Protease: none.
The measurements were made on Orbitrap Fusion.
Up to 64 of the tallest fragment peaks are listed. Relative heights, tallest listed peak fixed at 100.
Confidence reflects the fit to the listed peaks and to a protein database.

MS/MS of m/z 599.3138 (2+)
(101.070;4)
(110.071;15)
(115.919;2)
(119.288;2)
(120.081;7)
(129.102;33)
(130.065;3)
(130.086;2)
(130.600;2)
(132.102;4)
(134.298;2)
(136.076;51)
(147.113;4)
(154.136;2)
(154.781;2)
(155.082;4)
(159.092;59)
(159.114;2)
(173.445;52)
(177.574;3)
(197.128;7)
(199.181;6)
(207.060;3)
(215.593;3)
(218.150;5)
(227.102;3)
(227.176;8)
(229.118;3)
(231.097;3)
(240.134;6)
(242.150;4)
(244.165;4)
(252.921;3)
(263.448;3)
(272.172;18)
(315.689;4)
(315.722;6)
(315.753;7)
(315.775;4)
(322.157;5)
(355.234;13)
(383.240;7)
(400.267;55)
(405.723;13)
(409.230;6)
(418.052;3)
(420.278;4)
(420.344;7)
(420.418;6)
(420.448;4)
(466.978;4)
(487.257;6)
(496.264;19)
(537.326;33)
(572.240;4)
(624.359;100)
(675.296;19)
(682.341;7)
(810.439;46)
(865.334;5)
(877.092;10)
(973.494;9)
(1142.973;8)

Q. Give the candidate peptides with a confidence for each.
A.
1. (-17.03)-QLYWSHPRK, 0.99

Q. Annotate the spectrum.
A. 624.359 (y5) | 159.092 (immonium W) | 400.267 (y3) | 136.076 (immonium Y) | 810.439 (y6) | 537.326 (y4) | 129.102 (y1-H2O) | 110.071 (immonium H) | 405.723 (y6++) | 973.494 (y7) | 383.240 (y3-NH3) | 197.128 (a2) | 487.257 (y7++) | 147.113 (y1) | 101.070 (immonium Q) | 130.086 (y1-NH3)